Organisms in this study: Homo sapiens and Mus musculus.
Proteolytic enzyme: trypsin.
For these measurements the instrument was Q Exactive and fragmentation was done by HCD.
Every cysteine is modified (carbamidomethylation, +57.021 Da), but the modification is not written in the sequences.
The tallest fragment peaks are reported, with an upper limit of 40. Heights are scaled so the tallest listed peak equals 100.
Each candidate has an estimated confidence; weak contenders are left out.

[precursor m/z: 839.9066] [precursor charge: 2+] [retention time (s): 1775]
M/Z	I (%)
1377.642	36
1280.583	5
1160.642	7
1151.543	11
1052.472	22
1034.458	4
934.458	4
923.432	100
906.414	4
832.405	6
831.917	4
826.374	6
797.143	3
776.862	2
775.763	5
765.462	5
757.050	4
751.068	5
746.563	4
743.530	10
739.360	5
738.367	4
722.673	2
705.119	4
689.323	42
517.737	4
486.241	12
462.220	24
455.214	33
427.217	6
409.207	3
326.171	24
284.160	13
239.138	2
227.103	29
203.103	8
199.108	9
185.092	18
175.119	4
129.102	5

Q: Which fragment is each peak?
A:
- 175.119: y1
- 185.092: b2-H2O
- 199.108: int PE-CO
- 203.103: b2
- 227.103: int PE
- 284.160: b3-H2O
- 326.171: int VPE
- 427.217: int TVPE
- 455.214: int PEVE
- 462.220: y8²⁺
- 486.241: y4
- 517.737: y9-H2O²⁺
- 689.323: y12²⁺
- 738.367: b7-H2O
- 826.374: y7
- 906.414: y8-NH3
- 923.432: y8
- 1034.458: y9-H2O
- 1052.472: y9
- 1151.543: y10
- 1377.642: y12

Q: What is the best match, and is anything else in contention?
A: TTVPEVEPPQDSHSR
Assignment confidence: 99%